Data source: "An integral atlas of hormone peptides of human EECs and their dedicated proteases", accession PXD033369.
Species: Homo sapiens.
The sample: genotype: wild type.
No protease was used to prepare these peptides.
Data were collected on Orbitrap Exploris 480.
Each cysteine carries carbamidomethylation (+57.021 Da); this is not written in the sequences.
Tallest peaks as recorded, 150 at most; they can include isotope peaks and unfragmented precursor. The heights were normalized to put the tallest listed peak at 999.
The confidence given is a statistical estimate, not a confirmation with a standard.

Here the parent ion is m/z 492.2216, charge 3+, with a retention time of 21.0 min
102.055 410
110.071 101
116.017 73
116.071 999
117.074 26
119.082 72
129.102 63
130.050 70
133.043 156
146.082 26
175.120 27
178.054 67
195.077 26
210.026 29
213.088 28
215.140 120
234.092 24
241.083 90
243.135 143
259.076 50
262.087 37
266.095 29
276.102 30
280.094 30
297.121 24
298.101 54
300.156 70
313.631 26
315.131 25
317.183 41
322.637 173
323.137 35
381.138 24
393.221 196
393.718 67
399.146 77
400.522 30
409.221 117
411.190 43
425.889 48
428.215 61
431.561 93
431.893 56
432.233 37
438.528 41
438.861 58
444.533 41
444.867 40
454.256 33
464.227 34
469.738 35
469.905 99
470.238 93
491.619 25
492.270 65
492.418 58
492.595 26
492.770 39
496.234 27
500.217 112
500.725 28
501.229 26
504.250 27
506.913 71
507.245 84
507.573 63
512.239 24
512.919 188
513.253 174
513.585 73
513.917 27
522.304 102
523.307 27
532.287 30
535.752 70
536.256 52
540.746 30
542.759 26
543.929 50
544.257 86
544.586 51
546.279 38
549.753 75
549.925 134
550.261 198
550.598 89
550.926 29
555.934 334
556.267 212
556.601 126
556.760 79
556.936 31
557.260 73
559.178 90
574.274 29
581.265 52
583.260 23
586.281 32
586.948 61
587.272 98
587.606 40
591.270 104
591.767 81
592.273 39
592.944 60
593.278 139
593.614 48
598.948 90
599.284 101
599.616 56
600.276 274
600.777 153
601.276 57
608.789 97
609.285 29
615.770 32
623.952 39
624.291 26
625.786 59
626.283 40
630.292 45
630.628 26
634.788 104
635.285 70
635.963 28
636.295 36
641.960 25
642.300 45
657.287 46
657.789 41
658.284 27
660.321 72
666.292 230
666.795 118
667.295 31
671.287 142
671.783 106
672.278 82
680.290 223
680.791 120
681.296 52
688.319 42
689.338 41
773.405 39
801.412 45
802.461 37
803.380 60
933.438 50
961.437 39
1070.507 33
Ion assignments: 110.071 [imm H], 116.071 [y1], 117.074 [y1+i], 133.043 [imm C(cam)], 234.092 [a2], 262.087 [b2], 276.102 [y2], 280.094 [b4(2+)], 381.138 [b3-H2O], 399.146 [b3], 500.217 [b8(2+)], 556.760 [b9(2+)], 557.260 [b9(2+)+i], 559.178 [b4], 591.270 [b10-H2O(2+)], 591.767 [b10-H2O(2+)+i], 592.273 [b10-H2O(2+)+2i], 600.276 [b10(2+)], 600.777 [b10(2+)+i], 601.276 [b10(2+)+2i], 671.287 [b11-H2O(2+)], 671.783 [b11-H2O(2+)+i], 680.290 [b11(2+)], 680.791 [b11(2+)+i], 681.296 [b11(2+)+2i], 689.338 [y6], 803.380 [y7]
Best hit: TCHCINGRLSCP
Estimated confidence: fairly high
Other candidates: none found
Chemical formula: C57H95N21O19S3 | Theoretical neutral mass: 1473.6275 Da | Precursor error: +10.5 ppm | Bonds covered: 9 of 11 | Protein match: Mucin-6 (MUC6, Q6W4X9) | Location: 743-754 | Taxon: Homo sapiens | Observed mass: 1473.643 Da | Order not fixed by the main ion series: T1-C2, G7-R8